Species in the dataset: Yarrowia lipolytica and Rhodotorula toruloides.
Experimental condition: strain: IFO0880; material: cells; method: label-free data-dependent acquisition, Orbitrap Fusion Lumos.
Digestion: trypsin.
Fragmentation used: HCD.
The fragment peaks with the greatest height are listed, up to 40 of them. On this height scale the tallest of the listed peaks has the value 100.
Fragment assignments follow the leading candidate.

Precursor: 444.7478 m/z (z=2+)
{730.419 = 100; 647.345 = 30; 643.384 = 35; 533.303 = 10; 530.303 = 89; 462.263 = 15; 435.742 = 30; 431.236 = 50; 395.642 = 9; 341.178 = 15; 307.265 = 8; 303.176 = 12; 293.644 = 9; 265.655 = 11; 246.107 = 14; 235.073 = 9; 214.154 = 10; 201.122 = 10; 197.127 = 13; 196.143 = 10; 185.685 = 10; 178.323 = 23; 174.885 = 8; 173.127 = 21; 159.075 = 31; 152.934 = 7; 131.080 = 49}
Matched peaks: y2 +QR (303.176) | y3 +Q (431.236) | y4 +V (530.303) | y4^2 (265.655) | y5 +L (643.384) | y6 +S (730.419) | b2 +SA (159.075) | b3 +S (246.107) | b4-H2O (341.178) | a2 (131.080) | precursor-H2O^2 (435.742) | internal SL-CO (173.127) | internal SL (201.122)
Likeliest peptide: SASLVQQR, probability 0.99
Modified residues: none
Calculated mass: 887.4825 Da
Precursor error: -1.6 ppm
Share of listed intensity explained: 74%
Backbone bonds with an ion: 5 of 7
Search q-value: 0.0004
Order not fixed by the main ion series: S1-A2, Q7-R8